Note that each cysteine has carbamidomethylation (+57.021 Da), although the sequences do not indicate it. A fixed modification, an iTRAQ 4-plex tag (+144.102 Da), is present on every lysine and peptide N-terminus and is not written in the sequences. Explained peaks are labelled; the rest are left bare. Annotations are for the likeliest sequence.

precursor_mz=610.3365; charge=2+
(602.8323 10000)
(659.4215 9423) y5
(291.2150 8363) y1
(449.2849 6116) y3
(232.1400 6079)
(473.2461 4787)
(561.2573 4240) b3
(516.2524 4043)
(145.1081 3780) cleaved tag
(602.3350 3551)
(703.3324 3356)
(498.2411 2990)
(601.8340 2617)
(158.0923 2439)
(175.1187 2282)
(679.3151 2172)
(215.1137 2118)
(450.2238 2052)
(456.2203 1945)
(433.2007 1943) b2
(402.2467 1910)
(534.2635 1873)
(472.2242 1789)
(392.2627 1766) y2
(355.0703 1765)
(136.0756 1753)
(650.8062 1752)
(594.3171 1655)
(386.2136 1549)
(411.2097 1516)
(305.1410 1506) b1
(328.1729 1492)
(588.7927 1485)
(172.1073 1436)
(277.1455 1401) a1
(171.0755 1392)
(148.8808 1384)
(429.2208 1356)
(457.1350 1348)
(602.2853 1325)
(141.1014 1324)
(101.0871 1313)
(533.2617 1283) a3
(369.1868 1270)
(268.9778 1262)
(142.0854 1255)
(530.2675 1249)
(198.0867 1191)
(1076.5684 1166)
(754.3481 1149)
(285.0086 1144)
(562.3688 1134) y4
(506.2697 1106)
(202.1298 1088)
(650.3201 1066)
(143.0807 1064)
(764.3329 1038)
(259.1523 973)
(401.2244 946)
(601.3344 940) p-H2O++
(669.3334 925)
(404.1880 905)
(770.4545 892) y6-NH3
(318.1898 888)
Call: CQQPIGTK
How sure: 99%
PTMs: only the fixed ones; Chemical formula: C46[13C]6H90N14[15N]2O15S; Precursor mass error: -4.1 ppm; Intensity explained: 30%; Backbone bonds with an ion: 7 of 7; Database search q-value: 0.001; Neutral mass: 1218.658 Da; Residues whose order the peaks leave open: none

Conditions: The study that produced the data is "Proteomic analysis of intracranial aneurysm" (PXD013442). Biological source: Homo sapiens. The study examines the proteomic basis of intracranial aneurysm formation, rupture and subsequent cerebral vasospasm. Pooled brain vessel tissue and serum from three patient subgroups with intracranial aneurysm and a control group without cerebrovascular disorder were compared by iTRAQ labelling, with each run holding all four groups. Recorded for this sample: material: brain vessel tissue; groups in itraq mix: control and three intracranial aneurysm subgroups (pooled). Protease for the digest: trypsin. These are HCD spectra acquired on LTQ Orbitrap.